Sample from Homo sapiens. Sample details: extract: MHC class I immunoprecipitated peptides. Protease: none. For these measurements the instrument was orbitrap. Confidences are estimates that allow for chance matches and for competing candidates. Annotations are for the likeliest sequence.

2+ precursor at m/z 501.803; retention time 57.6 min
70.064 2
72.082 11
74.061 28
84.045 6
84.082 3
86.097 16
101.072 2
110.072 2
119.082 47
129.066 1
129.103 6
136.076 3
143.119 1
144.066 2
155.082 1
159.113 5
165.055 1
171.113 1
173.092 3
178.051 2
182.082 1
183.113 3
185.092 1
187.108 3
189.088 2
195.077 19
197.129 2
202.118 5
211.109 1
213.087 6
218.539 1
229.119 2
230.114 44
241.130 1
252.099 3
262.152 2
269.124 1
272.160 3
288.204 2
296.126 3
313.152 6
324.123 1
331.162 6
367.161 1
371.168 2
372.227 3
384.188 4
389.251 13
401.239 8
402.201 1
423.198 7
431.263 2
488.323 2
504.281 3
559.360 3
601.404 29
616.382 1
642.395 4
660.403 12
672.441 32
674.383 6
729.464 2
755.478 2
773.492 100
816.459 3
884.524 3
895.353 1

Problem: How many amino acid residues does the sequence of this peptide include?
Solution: It contains 9 residues.

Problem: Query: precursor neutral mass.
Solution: 1001.591 Da, where the mass equals 2 times (m/z − 1.00728).

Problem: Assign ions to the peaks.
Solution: 288.204 (y2) | 389.251 (y3) | 601.404 (y5) | 672.441 (y6) | 773.492 (y7) | 230.114 (b2) | 331.162 (b3) | 402.201 (b4) | 372.227 (y3-NH3) | 755.478 (y7-H2O) | 884.524 (y8-NH3) | 213.087 (b2-NH3) | 313.152 (b3-H2O) | 384.188 (b4-H2O) | 74.061 (a1) | 202.118 (a2) | 143.119 (int AV-CO) | 155.082 (int TA-H2O) | 171.113 (int AV) | 173.092 (int TA) | 272.160 (int TAV) | 72.082 (immonium V) | 84.045 (immonium Q-NH3) | 86.097 (immonium L/I) | 101.072 (immonium Q)

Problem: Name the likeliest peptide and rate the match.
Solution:
#1 TQTAVITRI - 0.99

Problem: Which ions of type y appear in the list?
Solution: y2, y3, y5, y6 and y7.